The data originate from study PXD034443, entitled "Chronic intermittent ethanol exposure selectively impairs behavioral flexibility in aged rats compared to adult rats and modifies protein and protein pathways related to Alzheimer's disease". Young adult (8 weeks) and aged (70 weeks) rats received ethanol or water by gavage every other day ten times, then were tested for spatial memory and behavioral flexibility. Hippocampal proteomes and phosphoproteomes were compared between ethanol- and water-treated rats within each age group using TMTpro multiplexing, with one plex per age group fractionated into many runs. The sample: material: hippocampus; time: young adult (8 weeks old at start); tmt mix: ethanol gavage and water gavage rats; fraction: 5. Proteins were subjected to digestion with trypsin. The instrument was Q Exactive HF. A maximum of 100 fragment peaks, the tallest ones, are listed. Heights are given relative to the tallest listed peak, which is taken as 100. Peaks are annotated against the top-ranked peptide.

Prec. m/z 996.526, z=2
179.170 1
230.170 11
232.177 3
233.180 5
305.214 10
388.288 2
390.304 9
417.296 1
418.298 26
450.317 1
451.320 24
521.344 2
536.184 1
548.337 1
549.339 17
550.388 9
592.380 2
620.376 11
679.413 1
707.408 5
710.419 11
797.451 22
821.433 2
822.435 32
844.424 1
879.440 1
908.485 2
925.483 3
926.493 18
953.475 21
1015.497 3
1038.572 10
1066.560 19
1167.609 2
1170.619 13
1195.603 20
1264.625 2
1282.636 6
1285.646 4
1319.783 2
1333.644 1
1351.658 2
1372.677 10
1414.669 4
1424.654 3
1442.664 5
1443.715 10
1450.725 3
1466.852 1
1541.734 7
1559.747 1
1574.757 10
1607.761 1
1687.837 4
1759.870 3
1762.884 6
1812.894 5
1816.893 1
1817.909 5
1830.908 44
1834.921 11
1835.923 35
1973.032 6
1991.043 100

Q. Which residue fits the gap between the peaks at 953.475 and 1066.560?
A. The interval measures 113.085 and matches leucine or isoleucine (L/I), residue mass 113.084.

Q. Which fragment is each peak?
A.
- b5, 822.435
- b1, 418.298
- y1, 451.320
- y4, 797.451
- b6, 953.475
- b8, 1195.603
- b7, 1066.560
- y5, 926.493
- b2, 549.339
- y7, 1170.619
- y3, 710.419
- b3, 620.376
- y11, 1574.757
- a7, 1038.572
- cleaved tag, 305.214
- y10, 1443.715
- y9, 1372.677
- y2, 550.388
- a1, 390.304
- b11, 1541.734
- b9, 1282.636
- b4, 707.408
- b10, 1442.664
- y8, 1285.646
- a10, 1414.669
- a6, 925.483
- b10-H2O, 1424.654
- y5-H2O, 908.485
- a2, 521.344
- b9-H2O, 1264.625
- a3, 592.380
- a8, 1167.609
- a4, 679.413

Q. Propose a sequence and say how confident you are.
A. (+304.21)-LMASDMIESC(+57.02)VK(+304.21) (0.99)

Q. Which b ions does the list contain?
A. b1, b2, b3, b4, b5, b6, b7, b8, b9, b10 and b11.

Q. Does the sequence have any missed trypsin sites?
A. No site was missed.

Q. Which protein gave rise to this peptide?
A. Calcium-dependent secretion activator 1 (Cadps, Q62717), residues 1034 to 1045.